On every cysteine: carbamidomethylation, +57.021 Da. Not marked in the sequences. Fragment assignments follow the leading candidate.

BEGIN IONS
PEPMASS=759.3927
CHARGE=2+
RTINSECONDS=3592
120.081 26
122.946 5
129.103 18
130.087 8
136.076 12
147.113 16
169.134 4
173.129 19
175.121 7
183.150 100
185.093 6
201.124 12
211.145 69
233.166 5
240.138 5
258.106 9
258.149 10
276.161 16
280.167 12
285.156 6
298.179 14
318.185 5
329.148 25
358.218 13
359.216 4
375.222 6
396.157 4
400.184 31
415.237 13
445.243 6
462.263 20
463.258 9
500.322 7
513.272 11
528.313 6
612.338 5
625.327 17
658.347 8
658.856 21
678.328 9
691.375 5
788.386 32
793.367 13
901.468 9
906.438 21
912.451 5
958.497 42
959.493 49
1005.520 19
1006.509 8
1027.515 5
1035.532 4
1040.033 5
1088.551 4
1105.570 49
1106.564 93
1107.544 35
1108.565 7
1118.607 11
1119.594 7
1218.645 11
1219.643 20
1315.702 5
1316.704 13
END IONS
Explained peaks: 175.121 is y1 +R; 276.161 is y2 +T; 678.328 is y5 +CLE; 793.367 is y6 +D; 906.438 is y7 +L; 1005.520 is y8 +V; 1118.607 is y9 +L; 258.106 is b2 +[+27.9949]-TQ; 329.148 is b3 +A; 400.184 is b4 +A; 513.272 is b5 +L; 612.338 is b6 +V
Sequences that fit:
  [+27.9949]-TQAALVLDCLETR - 85%
  something unlisted - 15%
Modified residues: formylation on the N-terminus; Calculated monoisotopic mass: 1516.7555 Da; Matched intensity: 16%; Cleavages seen: 9 of 12; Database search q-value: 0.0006; Protein: Formimidoyltransferase-cyclodeaminase (FTCD, O95954); Taxon: Homo sapiens; Residues whose order the peaks leave open: T1-Q2, C9-E11

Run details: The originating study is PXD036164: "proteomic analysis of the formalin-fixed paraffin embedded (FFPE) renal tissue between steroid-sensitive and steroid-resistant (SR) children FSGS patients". Sampled organism(s): Homo sapiens. Recorded for this sample: material: kidney biopsy, formalin-fixed paraffin-embedded; clinical group: focal segmental glomerulosclerosis (children). Enzymatic digestion was performed using trypsin. Spectra from Q Exactive HF, fragmentation method HCD.